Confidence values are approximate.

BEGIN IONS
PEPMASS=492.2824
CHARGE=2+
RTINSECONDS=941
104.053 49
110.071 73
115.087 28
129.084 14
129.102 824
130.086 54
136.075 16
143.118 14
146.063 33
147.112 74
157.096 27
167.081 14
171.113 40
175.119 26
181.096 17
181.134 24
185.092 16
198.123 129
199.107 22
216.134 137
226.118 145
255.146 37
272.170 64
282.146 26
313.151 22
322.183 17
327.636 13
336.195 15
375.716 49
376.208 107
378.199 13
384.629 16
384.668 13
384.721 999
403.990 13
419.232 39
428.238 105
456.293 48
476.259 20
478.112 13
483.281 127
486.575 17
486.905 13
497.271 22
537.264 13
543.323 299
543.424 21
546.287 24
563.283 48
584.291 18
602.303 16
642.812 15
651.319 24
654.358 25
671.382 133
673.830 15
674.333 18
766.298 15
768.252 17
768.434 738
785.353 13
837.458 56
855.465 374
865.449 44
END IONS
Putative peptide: KSPQSALPR
Conf.: high
PTMs: none; Molecular formula: C42H74N14O13; Calculated monoisotopic mass: 982.5560 Da; Precursor error: -5.8 ppm; Share of listed intensity explained: 68%; Cleavages seen: 7 of 8; Neutral mass: 982.550 Da; Order not shown by the fragments: A6-L7
Peak assignments:
m/z 384.721: y7^2+
m/z 768.434: y7
m/z 855.465: y8
m/z 543.323: y5
m/z 226.118: int(PQ)
m/z 216.134: b2
m/z 671.382: y6
m/z 198.123: b2-H2O
m/z 483.281: prec-H2O^2+
m/z 376.208: y7-NH3^2+
m/z 428.238: y8^2+
m/z 272.170: y2
m/z 837.458: y8-H2O
m/z 375.716: y7-H2O^2+
m/z 456.293: y4
m/z 419.232: y8-H2O^2+
m/z 255.146: y2-NH3
m/z 157.096: int(SP-CO)
m/z 175.119: y1
m/z 654.358: y6-NH3
m/z 313.151: int(SPQ)
m/z 497.271: int(PQSAL)
m/z 199.107: b2-NH3
m/z 185.092: int(SP)
m/z 336.195: y6^2+
m/z 167.081: int(SP-H2O)

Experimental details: The sample was taken from Cricetulus griseus. Sample details: strain: CHO-K1 (monoclonal antibody producing); material: cells; medium: SFM-II; treatment: temperature shift to 31 °C. Proteins were cut into peptides with trypsin. MS instrument: Orbitrap Eclipse | fragmentation: HCD.